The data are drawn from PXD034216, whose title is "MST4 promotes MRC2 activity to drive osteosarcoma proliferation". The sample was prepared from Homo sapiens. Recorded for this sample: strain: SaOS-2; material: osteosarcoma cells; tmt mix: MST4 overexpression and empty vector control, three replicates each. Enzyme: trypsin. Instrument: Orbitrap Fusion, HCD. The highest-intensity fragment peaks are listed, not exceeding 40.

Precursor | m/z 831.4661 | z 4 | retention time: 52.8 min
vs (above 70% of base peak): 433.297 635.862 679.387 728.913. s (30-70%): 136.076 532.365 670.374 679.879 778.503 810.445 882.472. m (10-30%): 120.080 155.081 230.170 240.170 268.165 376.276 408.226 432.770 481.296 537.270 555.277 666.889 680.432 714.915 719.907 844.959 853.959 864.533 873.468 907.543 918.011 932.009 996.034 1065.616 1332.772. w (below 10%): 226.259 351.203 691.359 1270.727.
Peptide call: [+229.1629]-K[+229.1629]YGGPPPDSVYSGVQPGIGTEVFVGK[+229.1629] (0.90)
Modified residues: a TMT 6/10/11-plex tag on the N-terminus, a TMT 6/10/11-plex tag on K1 and a TMT 6/10/11-plex tag on K26 | Calculated mass: 3321.8218 Da | Error: +4.1 ppm | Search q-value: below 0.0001 | From protein: Heterogeneous nuclear ribonucleoprotein R (HNRNPR, O43390) | Protein positions: 146-171 | Protein's organism: Homo sapiens | Observed mass: 3321.835 Da | Order not fixed by the main ion series: K1-G4, P6-D8, S9-V10, P16-I18, G19-T20, V22-F23
What each peak is:
y1	376.28
y2	433.30
y3	532.37
y5	778.50
y6	907.54
y8	1065.62
y11	1332.77
y11^2	666.89
b4	864.53
b4^2	432.77
b5^2	481.30
b8	1270.73
b8^2	635.86
b10^2	728.91
b11^2	810.45
b12^2	853.96
b13^2	882.47
b14^2	932.01
b15^2	996.03
b9-H2O^2	670.37
b10-H2O^2	719.91
b12-H2O^2	844.96
b13-H2O^2	873.47
int(GP)	155.08
int(PGI)	268.17
int(PGIGTE)	555.28
immonium F	120.08
immonium Y	136.08
intact tag	230.17